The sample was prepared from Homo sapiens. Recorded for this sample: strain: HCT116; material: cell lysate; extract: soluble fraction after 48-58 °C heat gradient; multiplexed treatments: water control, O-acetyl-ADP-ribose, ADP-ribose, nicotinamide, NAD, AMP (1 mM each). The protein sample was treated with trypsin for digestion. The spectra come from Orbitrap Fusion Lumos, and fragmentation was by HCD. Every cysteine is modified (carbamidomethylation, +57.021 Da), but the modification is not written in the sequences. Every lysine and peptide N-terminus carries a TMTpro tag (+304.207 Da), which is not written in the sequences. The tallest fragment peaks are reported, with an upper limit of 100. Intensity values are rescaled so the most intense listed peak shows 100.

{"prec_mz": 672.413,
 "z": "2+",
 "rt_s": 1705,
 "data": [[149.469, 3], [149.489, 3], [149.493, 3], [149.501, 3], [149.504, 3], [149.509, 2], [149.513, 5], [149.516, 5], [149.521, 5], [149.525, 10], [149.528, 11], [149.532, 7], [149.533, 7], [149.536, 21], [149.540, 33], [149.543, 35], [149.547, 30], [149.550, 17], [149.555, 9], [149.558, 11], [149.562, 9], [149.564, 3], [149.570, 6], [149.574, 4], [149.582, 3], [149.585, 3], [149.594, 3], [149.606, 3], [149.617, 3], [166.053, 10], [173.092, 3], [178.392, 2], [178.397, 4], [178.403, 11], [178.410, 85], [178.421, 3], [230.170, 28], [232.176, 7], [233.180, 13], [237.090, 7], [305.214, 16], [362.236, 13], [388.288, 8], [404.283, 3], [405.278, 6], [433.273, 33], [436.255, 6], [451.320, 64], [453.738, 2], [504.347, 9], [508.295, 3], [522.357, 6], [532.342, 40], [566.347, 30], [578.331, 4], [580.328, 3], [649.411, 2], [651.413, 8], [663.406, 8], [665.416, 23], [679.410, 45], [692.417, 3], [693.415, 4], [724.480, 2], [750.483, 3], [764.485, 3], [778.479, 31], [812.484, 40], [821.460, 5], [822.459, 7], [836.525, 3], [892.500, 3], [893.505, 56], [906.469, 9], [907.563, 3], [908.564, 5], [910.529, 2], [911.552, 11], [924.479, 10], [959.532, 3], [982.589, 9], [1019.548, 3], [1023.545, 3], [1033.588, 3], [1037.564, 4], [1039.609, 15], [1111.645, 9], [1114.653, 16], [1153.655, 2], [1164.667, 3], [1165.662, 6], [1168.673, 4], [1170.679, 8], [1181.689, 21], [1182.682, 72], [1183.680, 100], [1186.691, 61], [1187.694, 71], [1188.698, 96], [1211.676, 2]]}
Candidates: {"GAVFVDK": "99%"}
Chemical formula: C50[13C]14H104N10[15N]4O16; Monoisotopic mass: 1342.8106 Da; Matched intensity: 30%; Bond coverage: 6 of 6; Protein: Trafficking protein particle complex subunit 12 (TRAPPC12, Q8WVT3); Location: 329-335; Precursor neutral mass: 1342.811 Da; Residues the ladder does not order: none
Marked peaks: 305.214 is intact tag, 362.236 is b1, 405.278 is a2, 433.273 is b2, 451.320 is y1, 504.347 is a3, 532.342 is b3, 566.347 is y2, 651.413 is a4, 663.406 is precursor-H2O(2+), 665.416 is y3, 679.410 is b4, 750.483 is a5, 778.479 is b5, 812.484 is y4, 893.505 is b6, 911.552 is y5, 982.589 is y6